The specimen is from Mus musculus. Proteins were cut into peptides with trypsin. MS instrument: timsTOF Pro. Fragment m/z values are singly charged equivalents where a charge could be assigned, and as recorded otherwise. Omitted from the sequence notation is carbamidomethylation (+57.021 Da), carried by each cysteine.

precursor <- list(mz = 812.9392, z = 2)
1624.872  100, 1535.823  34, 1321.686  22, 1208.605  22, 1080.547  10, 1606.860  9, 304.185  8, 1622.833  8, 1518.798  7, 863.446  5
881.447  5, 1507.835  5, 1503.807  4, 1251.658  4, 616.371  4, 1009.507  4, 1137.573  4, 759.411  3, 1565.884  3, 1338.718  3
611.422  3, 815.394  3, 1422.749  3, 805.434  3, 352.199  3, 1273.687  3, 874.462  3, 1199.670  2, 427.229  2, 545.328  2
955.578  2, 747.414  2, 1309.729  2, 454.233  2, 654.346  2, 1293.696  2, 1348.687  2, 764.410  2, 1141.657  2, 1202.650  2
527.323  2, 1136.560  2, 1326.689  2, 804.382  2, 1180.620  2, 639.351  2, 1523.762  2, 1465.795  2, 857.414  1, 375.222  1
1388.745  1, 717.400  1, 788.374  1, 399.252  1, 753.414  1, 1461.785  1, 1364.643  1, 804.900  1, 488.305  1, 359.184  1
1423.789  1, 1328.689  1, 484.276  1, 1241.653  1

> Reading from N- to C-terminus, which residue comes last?
A, alanine.

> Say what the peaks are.
304.185	y2
352.199	b3
488.305	y4
545.328	y5
616.371	y6
753.414	y14-18^2+
759.411	b14-18^2+
863.446	b8-18
881.447	b8
1009.507	b9
1080.547	b10
1137.573	b11
1208.605	b12
1273.687	y12
1293.696	a13
1321.686	b13
1507.835	a14
1518.798	b14-17
1535.823	b14
1624.872	precursor

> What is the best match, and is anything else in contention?
THLPGFVEQAGALK[+86.0368]A, probability 0.90

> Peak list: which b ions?
b3, b8, b9, b10, b11, b12, b13 and b14.

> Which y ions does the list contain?
y2, y4, y5, y6 and y12.

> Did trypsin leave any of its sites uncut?
No.